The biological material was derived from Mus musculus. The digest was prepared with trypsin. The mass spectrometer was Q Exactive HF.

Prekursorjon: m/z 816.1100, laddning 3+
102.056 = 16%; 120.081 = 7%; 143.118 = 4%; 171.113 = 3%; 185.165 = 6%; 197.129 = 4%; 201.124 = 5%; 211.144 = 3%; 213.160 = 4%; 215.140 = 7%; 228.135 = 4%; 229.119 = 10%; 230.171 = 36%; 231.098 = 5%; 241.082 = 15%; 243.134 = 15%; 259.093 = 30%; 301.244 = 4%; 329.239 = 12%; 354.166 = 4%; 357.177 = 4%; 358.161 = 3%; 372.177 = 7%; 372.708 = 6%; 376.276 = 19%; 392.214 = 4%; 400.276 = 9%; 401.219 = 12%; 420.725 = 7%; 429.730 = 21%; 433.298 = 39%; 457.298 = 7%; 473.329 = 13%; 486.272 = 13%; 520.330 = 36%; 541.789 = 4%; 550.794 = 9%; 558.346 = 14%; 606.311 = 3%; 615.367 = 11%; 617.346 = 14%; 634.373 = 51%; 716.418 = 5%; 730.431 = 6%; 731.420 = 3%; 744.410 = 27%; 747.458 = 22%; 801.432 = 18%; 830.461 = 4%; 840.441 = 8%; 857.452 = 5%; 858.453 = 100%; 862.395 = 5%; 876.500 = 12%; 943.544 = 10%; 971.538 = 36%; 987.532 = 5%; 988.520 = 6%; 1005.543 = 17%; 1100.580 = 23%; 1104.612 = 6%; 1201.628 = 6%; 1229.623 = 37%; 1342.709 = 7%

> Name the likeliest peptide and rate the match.
#1 (+229.16)-VAGTGEGGLEELVEELNSGK(+229.16) - very strong

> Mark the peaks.
102.056 is immonium E, 143.118 is int(GL-CO), 171.113 is int(GL), 185.165 is int(LV-CO), 201.124 is int(VE-CO), 213.160 is int(LV), 215.140 is int(LE-CO), 228.135 is int(LN), 229.119 is int(VE), 230.171 is whole tag, 231.098 is int(EE-CO), 241.082 is int(EE-H2O), 243.134 is int(LE), 259.093 is int(EE), 301.244 is a1, 329.239 is b1, 354.166 is int(LEE-H2O), 357.177 is int(ELN), 358.161 is int(VEE), 372.177 is int(LEE), 376.276 is y1, 400.276 is b2, 433.298 is y2, 457.298 is b3, 520.330 is y3, 558.346 is b4, 615.367 is b5, 617.346 is y4-NH3, 634.373 is y4, 716.418 is a6, 730.431 is y5-NH3, 744.410 is b6, 747.458 is y5, 801.432 is b7, 830.461 is a8, 840.441 is b8-H2O, 858.453 is b8, 876.500 is y6, 943.544 is a9, 971.538 is b9, 987.532 is y7-H2O, 988.520 is y7-NH3, 1005.543 is y7, 1100.580 is b10, 1104.612 is y8, 1201.628 is a11, 1229.623 is b11, 1342.709 is b12

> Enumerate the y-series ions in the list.
y1, y2, y3, y4, y5, y6, y7 and y8.